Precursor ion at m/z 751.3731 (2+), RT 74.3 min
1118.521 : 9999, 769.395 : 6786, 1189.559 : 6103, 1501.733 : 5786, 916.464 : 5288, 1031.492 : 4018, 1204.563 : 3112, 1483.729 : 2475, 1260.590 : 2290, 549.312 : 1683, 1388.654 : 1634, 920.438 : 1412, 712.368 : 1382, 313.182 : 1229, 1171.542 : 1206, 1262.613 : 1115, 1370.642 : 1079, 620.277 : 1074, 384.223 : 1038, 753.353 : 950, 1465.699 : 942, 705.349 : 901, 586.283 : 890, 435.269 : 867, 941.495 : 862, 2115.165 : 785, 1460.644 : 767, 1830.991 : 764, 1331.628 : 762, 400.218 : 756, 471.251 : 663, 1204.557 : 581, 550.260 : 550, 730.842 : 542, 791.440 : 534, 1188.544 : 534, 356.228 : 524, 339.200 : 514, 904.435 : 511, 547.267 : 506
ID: LGAAASDFGYNLFR (99%)
PTMs: none
Chemical formula: C69H100N18O20
Calculated mass: 1500.7361 Da
Mass error: -3.0 ppm
Share of listed intensity explained: 73%
Bonds covered: 11 of 13
From protein: Serpin domain-containing protein (serpinf1, A0A8D0DE02)
Precursor neutral mass: 1500.732 Da
Order not fixed by the main ion series: L12-R14
Fragment assignments:
1118.521 : 9999 [y9], 769.395 : 6786 [y6], 1189.559 : 6103 [y10], 1501.733 : 5786 [prec], 916.464 : 5288 [y7], 1031.492 : 4018 [y8], 1204.563 : 3112 [unknown], 1483.729 : 2475 [unknown], 1260.590 : 2290 [y11], 549.312 : 1683 [y4], 1388.654 : 1634 [y13], 920.438 : 1412 [unknown], 712.368 : 1382 [y5], 313.182 : 1229 [b4], 1171.542 : 1206 [y10-H2O], 1262.613 : 1115 [unknown], 1370.642 : 1079 [y13-H2O], 620.277 : 1074 [unknown], 384.223 : 1038 [b5], 753.353 : 950 [unknown], 1465.699 : 942 [unknown], 705.349 : 901 [unknown], 586.283 : 890 [b7], 435.269 : 867 [y3], 941.495 : 862 [unknown], 2115.165 : 785 [unknown], 1460.644 : 767 [unknown], 1830.991 : 764 [unknown], 1331.628 : 762 [y12], 400.218 : 756 [unknown], 471.251 : 663 [b6], 1204.557 : 581 [unknown], 550.260 : 550 [unknown], 730.842 : 542 [unknown], 791.440 : 534 [unknown], 1188.544 : 534 [unknown], 356.228 : 524 [a5], 339.200 : 514 [unknown], 904.435 : 511 [unknown], 547.267 : 506 [unknown]

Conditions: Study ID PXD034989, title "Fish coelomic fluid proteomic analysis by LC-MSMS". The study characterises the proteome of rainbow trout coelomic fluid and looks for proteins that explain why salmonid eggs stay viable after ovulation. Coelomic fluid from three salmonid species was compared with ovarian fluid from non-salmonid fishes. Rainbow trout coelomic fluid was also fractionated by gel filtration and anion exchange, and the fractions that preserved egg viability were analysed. The digestion used trypsin. The peptides were measured on timsTOF Pro.